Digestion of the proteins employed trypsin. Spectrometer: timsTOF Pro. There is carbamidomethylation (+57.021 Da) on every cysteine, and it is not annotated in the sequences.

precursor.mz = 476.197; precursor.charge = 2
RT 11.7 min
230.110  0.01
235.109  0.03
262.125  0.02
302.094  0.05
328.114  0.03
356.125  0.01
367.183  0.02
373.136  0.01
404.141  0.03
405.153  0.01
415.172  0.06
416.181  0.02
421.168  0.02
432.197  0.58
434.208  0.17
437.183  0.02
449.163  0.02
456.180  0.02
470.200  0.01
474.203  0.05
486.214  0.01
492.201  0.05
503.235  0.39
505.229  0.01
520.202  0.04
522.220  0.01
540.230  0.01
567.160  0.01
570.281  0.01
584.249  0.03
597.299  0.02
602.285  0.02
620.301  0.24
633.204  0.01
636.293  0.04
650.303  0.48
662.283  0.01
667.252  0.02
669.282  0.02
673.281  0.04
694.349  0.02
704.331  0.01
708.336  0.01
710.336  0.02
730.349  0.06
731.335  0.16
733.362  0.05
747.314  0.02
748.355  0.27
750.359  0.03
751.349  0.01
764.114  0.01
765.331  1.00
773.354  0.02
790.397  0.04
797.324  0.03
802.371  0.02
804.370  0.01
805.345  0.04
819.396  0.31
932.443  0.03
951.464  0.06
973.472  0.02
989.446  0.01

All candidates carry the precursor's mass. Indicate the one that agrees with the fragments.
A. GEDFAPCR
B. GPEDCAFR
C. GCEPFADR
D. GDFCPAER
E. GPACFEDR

Answer: A

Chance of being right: 99%
Ions assigned:
mz,ion
302.09,b3
415.17,y3-NH3
421.17,a4
432.20,y3
449.16,b4
486.21,y4-NH3
492.20,a5
503.24,y4
520.20,b5
650.30,y5
747.31,y6-H2O
765.33,y6